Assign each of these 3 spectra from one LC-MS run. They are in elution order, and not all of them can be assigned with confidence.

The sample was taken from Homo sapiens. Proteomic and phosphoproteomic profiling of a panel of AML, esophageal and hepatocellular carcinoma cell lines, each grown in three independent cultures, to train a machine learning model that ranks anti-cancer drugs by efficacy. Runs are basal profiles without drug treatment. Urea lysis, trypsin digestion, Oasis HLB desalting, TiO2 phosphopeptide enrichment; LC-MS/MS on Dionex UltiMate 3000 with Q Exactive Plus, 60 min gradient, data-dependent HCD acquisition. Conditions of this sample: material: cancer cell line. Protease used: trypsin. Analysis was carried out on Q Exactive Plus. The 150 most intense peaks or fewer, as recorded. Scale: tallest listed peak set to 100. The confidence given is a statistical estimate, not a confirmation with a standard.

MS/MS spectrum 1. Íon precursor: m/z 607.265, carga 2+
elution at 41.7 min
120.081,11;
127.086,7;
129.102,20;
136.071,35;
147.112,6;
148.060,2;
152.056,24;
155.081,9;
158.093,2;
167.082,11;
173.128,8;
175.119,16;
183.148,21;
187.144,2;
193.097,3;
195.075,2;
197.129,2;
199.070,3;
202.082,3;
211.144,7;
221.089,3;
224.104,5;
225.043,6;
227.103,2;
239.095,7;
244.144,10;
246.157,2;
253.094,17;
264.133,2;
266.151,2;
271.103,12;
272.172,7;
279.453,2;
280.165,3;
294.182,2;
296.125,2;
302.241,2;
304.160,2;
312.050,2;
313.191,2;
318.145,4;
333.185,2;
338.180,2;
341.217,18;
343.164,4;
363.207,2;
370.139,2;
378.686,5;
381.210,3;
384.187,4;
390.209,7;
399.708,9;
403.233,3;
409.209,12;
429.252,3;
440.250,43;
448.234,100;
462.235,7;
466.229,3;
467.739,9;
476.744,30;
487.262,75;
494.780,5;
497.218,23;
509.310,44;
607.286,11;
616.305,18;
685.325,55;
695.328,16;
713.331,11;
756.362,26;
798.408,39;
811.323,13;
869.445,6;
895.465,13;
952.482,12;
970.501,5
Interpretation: YGPLS[Phospho]EPGSAR, probability 0.99
Stretches of unproven order: Y1-G2, L4-S5
Assignments: int. GP-CO = 127.086 | int. GP = 155.081 | y1-NH3 = 158.093 | y1 = 175.119 | int. PL-CO = 183.148 | a2 = 193.097 | int. PL = 211.144 | b2 = 221.089 | int. EP = 227.103 | y2 = 246.157 | b3 = 318.145 | y3 = 333.185 | y7-H3PO4(2+) = 343.164 | y4 = 390.209 | y8-H3PO4(2+) = 399.708 | y9-H3PO4(2+) = 448.234 | y10-H3PO4(2+) = 476.744 | y5 = 487.262 | y9(2+) = 497.218 | y6 = 616.305 | y7-H3PO4 = 685.325 | y8-H3PO4 = 798.408 | y9-H3PO4 = 895.465 | y10-H3PO4 = 952.482

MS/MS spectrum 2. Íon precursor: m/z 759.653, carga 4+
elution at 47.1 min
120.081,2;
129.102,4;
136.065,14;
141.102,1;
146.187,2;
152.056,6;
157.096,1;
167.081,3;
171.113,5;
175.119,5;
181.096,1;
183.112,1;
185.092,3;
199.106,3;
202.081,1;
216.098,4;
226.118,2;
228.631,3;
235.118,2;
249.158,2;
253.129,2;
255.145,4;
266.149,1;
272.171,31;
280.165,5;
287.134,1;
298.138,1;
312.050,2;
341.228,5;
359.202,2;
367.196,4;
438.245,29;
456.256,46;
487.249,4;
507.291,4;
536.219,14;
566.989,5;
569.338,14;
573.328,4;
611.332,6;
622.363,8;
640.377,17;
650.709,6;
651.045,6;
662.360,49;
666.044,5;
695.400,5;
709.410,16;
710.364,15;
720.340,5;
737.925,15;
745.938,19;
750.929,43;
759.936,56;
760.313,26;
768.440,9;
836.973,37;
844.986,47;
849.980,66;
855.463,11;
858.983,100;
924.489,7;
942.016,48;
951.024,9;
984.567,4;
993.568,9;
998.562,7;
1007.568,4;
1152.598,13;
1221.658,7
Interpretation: ALRPPHGPPRPGALTPTPSLS[Phospho]SQALPSPR, probability 0.75
Assignments: int. PS-CO = 157.096 | int. PS-H2O = 167.081 | int. TP-CO = 171.113 | y1 = 175.119 | int. TP-H2O = 181.096 | int. PS = 185.092 | int. TP = 199.106 | int. SQ = 216.098 | int. PGA = 226.118 | y4(2+) = 228.631 | int. PH = 235.118 | y2-NH3 = 255.145 | y2 = 272.171 | int. SQA = 287.134 | b3 = 341.228 | y3 = 359.202 | y4-H2O = 438.245 | y4 = 456.256 | y5 = 569.338 | y12-H3PO4(2+) = 611.332 | y6-H2O = 622.363 | y6 = 640.377 | b14(2+) = 709.410 | b15-H2O(2+) = 750.929 | y7 = 768.440 | b17-H2O(2+) = 849.980 | y8 = 855.463 | b17(2+) = 858.983 | y9-H3PO4 = 924.489 | b19-H2O(2+) = 942.016 | b19(2+) = 951.024 | b20-H2O(2+) = 998.562 | b20(2+) = 1007.568 | y12-H3PO4 = 1221.658

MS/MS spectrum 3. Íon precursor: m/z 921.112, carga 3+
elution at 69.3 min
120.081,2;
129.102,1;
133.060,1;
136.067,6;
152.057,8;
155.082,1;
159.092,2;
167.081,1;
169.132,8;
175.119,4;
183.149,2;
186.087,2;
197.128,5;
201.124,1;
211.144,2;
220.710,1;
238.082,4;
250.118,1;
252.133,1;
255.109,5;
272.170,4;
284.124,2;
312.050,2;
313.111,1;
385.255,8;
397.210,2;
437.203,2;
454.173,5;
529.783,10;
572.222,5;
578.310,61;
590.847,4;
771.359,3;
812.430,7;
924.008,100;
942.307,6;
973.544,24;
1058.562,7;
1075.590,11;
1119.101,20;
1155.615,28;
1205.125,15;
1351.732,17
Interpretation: NAS[Phospho]GDSGFVPNNILDIVRPPESGLGR, probability 0.90
Stretches of unproven order: N1-A2, G4-D5, G7-F8, P10-D15, I16-R18, P19-G25
Assignments: imm. F = 120.081 | int. VP-CO = 169.132 | y1 = 175.119 | b2 = 186.087 | int. VP = 197.128 | b3-H3PO4 = 255.109 | y11(2+) = 590.847 | y8 = 812.430 | y17(2+) = 924.008 | y18(2+) = 973.544 | y20(2+) = 1075.590 | y21(2+) = 1119.101 | y23(2+) = 1205.125